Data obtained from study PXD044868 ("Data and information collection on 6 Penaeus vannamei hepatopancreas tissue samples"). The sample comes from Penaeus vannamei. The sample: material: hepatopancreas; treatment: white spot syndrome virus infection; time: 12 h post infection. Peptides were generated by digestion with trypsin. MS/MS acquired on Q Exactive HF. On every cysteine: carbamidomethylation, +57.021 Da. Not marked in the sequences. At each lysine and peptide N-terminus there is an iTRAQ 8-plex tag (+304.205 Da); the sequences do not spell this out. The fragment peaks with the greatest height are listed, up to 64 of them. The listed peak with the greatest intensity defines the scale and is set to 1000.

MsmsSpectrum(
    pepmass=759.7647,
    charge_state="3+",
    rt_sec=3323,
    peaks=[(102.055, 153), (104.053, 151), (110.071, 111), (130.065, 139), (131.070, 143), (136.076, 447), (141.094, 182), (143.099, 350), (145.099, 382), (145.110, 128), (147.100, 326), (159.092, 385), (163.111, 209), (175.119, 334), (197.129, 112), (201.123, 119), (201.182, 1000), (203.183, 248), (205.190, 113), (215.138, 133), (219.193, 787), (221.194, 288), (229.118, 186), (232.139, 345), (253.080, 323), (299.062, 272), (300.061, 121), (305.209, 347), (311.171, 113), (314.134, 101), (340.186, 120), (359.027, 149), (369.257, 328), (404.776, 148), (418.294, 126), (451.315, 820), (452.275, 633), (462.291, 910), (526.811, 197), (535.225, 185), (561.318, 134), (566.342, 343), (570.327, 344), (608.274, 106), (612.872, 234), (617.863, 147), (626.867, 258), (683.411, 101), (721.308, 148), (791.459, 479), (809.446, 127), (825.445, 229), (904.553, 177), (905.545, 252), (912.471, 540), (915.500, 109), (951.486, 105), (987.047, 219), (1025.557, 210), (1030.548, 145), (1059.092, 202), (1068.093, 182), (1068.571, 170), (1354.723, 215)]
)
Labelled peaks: 462.291 (b3 2+), 912.471 (y7), 159.092 (imm(W)), 570.327 (b5 2+), 175.119 (y1), 369.257 (b1 2+), 626.867 (b6 2+), 825.445 (y6), 1354.723 (y11), 1025.557 (y8), 526.811 (b4 2+), 102.055 (imm(E)), 404.776 (b2 2+), 617.863 (b6-H2O 2+), 561.318 (b5-H2O 2+), 683.411 (b7 2+)
Proposed sequence: KADESLISGWLFFR
Certainty: 99%
Competing matches: n/a
Modifications: only the fixed ones
Formula: C93[13C]14H165N25[15N]2O27
Theoretical neutral mass: 2276.2779 Da
Precursor error: -2.5 ppm
Matched intensity: 28%
Cleavages seen: 9 of 13
Residues whose order the peaks leave open: G9-F13